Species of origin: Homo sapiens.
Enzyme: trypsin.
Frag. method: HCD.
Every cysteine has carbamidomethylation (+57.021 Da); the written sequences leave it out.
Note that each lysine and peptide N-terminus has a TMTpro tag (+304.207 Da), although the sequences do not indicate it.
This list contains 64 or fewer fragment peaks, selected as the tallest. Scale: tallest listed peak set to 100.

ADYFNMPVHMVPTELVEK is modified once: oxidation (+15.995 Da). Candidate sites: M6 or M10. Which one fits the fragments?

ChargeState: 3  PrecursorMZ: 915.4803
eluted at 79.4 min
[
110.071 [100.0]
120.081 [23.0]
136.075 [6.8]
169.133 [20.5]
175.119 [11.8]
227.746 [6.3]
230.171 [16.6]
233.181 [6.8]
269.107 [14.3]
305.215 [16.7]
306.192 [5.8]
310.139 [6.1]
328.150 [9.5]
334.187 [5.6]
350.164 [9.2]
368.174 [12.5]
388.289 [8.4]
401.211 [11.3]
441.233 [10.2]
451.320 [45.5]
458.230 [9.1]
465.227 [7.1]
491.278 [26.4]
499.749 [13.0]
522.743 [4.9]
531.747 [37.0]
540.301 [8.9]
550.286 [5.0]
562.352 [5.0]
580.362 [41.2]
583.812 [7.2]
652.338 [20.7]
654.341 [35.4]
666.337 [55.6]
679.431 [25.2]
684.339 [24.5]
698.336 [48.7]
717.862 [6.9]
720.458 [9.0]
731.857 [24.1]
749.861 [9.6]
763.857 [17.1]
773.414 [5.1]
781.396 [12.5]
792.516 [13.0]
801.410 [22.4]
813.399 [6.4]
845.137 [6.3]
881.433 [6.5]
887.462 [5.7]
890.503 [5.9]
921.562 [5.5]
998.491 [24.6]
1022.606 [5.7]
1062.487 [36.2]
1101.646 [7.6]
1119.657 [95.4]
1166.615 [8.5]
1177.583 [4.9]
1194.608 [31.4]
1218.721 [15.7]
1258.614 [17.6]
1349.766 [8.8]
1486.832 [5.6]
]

The site is M6: ADYFNM(ox)PVHMVPTELVEK. The modification must be on M6, not on M10, to fit b9(2+) at 698.336, b6 at 1062.487 and b8 at 1258.614.

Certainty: high, 99%
Ions assigned:
* 110.071 = imm. H
* 120.081 = imm. F
* 136.075 = imm. Y
* 269.107 = int. HM
* 305.215 = whole tag
* 310.139 = int. PTE-H2O
* 328.150 = int. PTE
* 334.187 = int. PVH
* 368.174 = int. VHM
* 441.233 = int. PTEL
* 451.320 = y1
* 465.227 = int. PVHM
* 491.278 = b2
* 540.301 = int. PTELV
* 562.352 = y2-H2O
* 580.362 = y2
* 654.341 = b3
* 679.431 = y3
* 698.336 = b9(2+)
* 763.857 = b10(2+)
* 773.414 = a4
* 792.516 = y4
* 801.410 = b4
* 813.399 = b11(2+)
* 921.562 = y5
* 998.491 = b6-CH4SO
* 1022.606 = y6
* 1062.487 = b6
* 1101.646 = y7-H2O
* 1119.657 = y7
* 1194.608 = b8-CH4SO
* 1218.721 = y8
* 1258.614 = b8
* 1349.766 = y9
* 1486.832 = y10